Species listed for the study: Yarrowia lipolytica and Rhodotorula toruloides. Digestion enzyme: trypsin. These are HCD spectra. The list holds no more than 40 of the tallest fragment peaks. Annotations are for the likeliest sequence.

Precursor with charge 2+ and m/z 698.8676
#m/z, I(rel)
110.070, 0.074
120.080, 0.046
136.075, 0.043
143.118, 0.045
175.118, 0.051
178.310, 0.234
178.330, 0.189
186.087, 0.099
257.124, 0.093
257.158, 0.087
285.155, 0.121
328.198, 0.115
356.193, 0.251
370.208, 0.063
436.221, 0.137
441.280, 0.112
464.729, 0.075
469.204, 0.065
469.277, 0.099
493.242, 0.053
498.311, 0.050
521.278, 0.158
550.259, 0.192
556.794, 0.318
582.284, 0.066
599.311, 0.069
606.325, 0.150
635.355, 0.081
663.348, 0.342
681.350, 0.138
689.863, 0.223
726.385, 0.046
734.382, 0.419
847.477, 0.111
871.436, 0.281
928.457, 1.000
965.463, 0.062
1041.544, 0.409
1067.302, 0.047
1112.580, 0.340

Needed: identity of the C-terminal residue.
Arginine, symbol R.

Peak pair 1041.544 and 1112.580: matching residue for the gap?
Gap 71.036: alanine (A), residue mass 71.037.

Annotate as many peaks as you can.
ion	m/z
y1 +R	175.118
y5	493.242
y6 +G	550.259
y9 +HAL	871.436
y9(2+)	436.221
y10 +G	928.457
y10(2+)	464.729
y11 +L	1041.544
y11(2+)	521.278
y12 +A	1112.580
y12(2+)	556.794
y13(2+) +V	606.325
b3 +GGA	186.087
b4 +V	285.155
b5 +A	356.193
b6 +L	469.277
b8 +GH	663.348
b9 +A	734.382
b10 +L	847.477
a4	257.158
a5	328.198
a6	441.280
precursor-H2O(2+)	689.863
immonium H	110.070

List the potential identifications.
GGAVALGHALGSSGSR
Assignment confidence: secure, 99%

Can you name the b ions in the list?
b3, b4, b5, b6, b8, b9 and b10.

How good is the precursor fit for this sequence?
Theoretical m/z 698.8682; mass error -0.9 ppm.

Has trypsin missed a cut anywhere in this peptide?
Zero.

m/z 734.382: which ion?
m/z 734.382 corresponds to b9, i.e. the first 9 residues (GGAVALGHA), charge 1+.